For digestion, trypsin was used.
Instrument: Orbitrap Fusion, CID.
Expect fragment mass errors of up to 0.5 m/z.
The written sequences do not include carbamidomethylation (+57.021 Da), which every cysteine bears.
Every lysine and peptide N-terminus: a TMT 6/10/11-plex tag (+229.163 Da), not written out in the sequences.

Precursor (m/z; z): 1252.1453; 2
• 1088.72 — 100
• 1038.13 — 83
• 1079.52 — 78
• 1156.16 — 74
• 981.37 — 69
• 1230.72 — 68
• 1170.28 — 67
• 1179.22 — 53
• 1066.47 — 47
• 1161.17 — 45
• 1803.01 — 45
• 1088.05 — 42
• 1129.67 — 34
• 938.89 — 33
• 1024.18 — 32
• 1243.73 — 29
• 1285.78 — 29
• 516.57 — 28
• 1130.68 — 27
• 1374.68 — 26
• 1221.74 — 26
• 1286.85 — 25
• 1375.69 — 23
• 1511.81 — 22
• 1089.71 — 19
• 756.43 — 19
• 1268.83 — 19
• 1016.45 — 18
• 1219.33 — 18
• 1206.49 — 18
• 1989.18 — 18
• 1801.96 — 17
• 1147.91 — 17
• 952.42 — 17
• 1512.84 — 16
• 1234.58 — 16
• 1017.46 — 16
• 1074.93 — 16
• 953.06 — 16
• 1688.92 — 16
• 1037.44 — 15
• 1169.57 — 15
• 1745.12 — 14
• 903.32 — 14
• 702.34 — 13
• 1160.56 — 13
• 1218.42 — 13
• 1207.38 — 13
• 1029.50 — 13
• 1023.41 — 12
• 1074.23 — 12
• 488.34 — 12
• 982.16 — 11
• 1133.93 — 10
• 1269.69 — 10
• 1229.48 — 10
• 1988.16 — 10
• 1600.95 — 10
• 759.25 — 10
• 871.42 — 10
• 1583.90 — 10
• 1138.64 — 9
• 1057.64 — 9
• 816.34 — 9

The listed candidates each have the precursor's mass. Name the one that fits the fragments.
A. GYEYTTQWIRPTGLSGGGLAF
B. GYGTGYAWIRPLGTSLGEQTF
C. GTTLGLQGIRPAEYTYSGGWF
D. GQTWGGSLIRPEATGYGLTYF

Final answer: D, GQTWGGSLIRPEATGYGLTYF.

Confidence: 0.99
What each peak is: b(17)(2+) = 981.37; b(19)(2+) = 1088.05; b(9) = 1129.67; b(10) = 1285.78; b(9) isotope = 1130.68; y(12) = 1374.68; b(10) isotope = 1286.85; y(12) isotope = 1375.69; b(12) = 1511.81; b(12)(2+) = 756.43; b(10)-NH3 = 1268.83; b(8) = 1016.45; y(17) = 1801.96; b(12) isotope = 1512.84; b(4) = 702.34; a(3) = 488.34; b(10)-NH3 isotope = 1269.69; y(18) = 1988.16; y(14) = 1600.95; y(14)-NH3 = 1583.90; b(6) = 816.34